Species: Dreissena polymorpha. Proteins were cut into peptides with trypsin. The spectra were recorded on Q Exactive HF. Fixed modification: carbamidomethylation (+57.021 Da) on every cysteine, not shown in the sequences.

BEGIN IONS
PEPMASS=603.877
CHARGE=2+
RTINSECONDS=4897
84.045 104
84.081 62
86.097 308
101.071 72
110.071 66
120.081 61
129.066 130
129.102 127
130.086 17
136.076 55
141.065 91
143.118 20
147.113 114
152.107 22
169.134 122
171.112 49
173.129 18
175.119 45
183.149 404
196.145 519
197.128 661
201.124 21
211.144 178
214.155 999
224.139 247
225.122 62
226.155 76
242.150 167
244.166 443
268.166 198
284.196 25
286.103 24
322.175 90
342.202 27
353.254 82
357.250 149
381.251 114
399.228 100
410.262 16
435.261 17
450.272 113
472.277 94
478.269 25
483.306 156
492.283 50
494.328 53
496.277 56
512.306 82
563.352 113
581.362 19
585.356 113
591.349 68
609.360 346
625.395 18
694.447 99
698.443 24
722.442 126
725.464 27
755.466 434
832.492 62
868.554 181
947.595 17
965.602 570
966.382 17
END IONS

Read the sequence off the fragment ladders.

The neutral mass is 1205.739 Da for the 2+ precursor at m/z 603.877.

The y ladder begins at 19.018 (water plus a proton) and is read from the C-terminus:
y1 147.113: +128.095 = K
y2 244.166: +97.053 = P
y3 357.250: +113.084 = L/I
y4 472.277: +115.027 = D
y5 585.356: +113.079 = L/I
y6 698.443: +113.087 = L/I
y7 755.466: +57.023 = G
y8 868.554: +113.088 = L/I
y9 965.602: +97.048 = P
Step from the final y ion to the whole peptide (MH+): 241.14 = a gap, perhaps L/I + Q

These steps get as far as [241.14 Da]PLGLLDLPK, leaving the gaps open. L stands for leucine or isoleucine, which have the same mass.

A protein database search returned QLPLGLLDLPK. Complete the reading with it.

The gap of 241.14 is QL, calculated 241.143.
The whole peptide comes to 1205.738 Da, against 1205.739 measured.

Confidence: 99%
Assigned peaks: {"imm. Q-NH3": 84.05, "imm. K-NH3": 84.08, "imm. L/I": 86.10, "a1": 101.07, "y1-H2O": 129.10, "y1-NH3": 130.09, "internal-LG-CO": 143.12, "y1": 147.11, "internal-LG": 171.11, "internal-LP-CO": 183.15, "internal-LP": 211.14, "a2": 214.16, "b2-H2O": 224.14, "b2-NH3": 225.12, "y2-H2O": 226.16, "b2": 242.15, "y2": 244.17, "internal-PLG": 268.17, "internal-LGL": 284.20, "b3-NH3": 322.18, "internal-LLD": 342.20, "y3": 357.25, "internal-LPLG": 381.25, "b4-NH3": 435.26, "y4": 472.28, "y9^2+": 483.31, "b5-NH3": 492.28, "y5": 585.36, "internal-PLGLLD": 609.36, "y6": 698.44, "y7": 755.47, "b8-H2O": 832.49, "y8": 868.55, "y9-H2O": 947.60, "y9": 965.60}